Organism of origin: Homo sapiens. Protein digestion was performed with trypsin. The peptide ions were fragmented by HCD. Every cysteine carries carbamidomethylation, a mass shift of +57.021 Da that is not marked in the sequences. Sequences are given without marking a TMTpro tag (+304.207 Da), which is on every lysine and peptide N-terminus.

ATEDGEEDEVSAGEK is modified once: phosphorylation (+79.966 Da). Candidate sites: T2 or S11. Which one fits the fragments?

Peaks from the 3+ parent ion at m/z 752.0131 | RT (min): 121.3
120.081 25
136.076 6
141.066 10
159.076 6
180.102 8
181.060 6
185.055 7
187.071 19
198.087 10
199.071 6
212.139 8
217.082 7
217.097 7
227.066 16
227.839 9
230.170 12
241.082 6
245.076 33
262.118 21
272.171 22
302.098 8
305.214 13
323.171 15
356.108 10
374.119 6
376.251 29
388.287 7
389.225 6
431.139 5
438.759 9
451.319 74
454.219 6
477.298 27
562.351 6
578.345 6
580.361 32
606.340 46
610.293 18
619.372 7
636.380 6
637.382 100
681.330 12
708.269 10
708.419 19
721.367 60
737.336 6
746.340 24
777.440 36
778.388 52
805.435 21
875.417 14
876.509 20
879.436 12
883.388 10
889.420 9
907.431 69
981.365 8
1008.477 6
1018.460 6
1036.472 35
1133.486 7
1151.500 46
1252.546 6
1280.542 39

Localization to S11 is in line with b(4) at 721.367, b(5) at 778.388 and b(6) at 907.431; localization to T2 is not. site: S11 | peptide: ATEDGEEDEVS[+79.9663]AGEK.

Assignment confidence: 0.99
Fragment matches:
637.382 y(3)
451.319 y(1)
907.431 b(6)
721.367 b(4)
778.388 b(5)
1151.500 b(8)
606.340 b(3)
1280.542 b(9)
777.440 y(5)-98
1036.472 b(7)
245.076 int(ED)
580.361 y(2)
376.251 b(1)
477.298 b(2)
746.340 precursor-17^3
876.509 y(6)-98
708.419 y(4)
187.071 int(GE)
227.066 int(ED-18)
875.417 y(5)
305.214 tag ion
879.436 a(6)
356.108 int(EED-18)
889.420 b(6)-18
438.759 y(6)-98^2
302.098 int(EDG)
1133.486 b(8)-18
619.372 y(3)-18
217.082 int(ED-28)
1008.477 a(7)
578.345 a(3)
1252.546 a(9)
374.119 int(EED)
562.351 y(2)-18
159.076 int(GE-28)
389.225 y(5)-98^2
1018.460 b(7)-18
431.139 int(EDGE)